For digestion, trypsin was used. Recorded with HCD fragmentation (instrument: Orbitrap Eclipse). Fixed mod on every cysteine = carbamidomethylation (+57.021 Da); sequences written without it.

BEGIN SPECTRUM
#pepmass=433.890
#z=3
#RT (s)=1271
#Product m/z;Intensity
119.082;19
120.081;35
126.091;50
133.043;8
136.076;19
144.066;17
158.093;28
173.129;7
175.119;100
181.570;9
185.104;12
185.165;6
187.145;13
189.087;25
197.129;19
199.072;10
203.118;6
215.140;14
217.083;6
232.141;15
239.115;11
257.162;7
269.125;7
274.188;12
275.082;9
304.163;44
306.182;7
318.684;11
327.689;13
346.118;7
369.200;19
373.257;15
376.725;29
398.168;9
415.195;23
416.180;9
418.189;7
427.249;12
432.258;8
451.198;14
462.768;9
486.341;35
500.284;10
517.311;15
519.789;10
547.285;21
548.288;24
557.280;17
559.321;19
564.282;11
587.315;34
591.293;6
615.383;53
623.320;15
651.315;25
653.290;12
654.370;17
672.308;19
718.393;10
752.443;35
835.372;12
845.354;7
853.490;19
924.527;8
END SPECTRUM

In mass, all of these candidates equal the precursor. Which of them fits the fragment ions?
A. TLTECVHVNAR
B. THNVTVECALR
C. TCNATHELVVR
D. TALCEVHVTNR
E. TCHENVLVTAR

Answer: C

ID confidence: 0.99
Peak annotations: C(cam) immonium 133.043, y1-NH3 158.093, y1 175.119, y2-NH3 257.162, y2 274.188, internal CNA 346.118, y3 373.257, y6(2+) 376.725, y7(2+) 427.249, y8(2+) 462.768, y4 486.341, y9(2+) 519.789, y10-NH3(2+) 591.293, y5 615.383, y6 752.443, y7 853.490, y8 924.527